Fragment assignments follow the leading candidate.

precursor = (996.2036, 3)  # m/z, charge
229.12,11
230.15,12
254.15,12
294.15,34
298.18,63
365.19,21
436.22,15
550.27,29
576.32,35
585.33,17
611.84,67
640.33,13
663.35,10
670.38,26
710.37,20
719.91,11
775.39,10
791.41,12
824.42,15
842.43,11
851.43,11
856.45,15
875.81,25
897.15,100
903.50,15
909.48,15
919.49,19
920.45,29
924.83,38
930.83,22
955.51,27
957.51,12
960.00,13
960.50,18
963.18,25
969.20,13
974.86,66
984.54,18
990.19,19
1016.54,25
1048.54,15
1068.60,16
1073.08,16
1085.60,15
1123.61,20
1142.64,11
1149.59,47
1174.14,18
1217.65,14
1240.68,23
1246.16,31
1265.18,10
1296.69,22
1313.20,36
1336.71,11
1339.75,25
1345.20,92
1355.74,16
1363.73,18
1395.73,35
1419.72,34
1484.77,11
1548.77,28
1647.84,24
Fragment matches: 897.15 [y26 3+] | 1345.20 [y26 2+] | 974.86 [parent-CH4SO 3+] | 298.18 [b3] | 1149.59 [y10] | 1313.20 [y26-CH4SO 2+] | 1395.73 [y27 2+] | 1419.72 [y13] | 294.15 [y2] | 1246.16 [y24 2+] | 920.45 [y8] | 550.27 [y5] | 1548.77 [y14] | 955.51 [b10] | 1016.54 [y19 2+] | 1339.75 [b14] | 963.18 [y28 3+] | 1647.84 [y15] | 1240.68 [b13] | 930.83 [y27 3+] | 1296.69 [y25 2+] | 365.19 [y3] | 710.37 [y13 2+] | 1123.61 [y21 2+] | 990.19 [parent-H2O 3+] | 960.50 [y18 2+ isotope] | 1363.73 [y27-CH4SO 2+] | 984.54 [y9-CH4SO] | 1174.14 [y22 2+] | 1068.60 [b11] | 1355.74 [y13-CH4SO] | 1073.08 [y20 2+] | 436.22 [y4] | 824.42 [y15 2+] | 856.45 [y8-CH4SO] | 909.48 [y17 2+] | 1085.60 [y10-CH4SO] | 1048.54 [y9] | 1217.65 [y23 2+] | 960.00 [y18 2+] | 640.33 [b7] | 791.41 [y7] | 230.15 [y2-CH4SO] | 1484.77 [y14-CH4SO] | 842.43 [b9] | 1336.71 [y26-NH3 2+] | 229.12 [internal-VE] | 663.35 [y6]
Ranked matches: {"VPTPTGSTTILTAVVEGNVTKEQINAAM(ox)K": "90%"}
Molecular formula: C128H220N34O45S; Precursor error: +6.6 ppm; Bonds covered: 25 of 28; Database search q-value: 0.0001; Neutral mass: 2985.589 Da

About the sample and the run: The digesting enzyme was trypsin.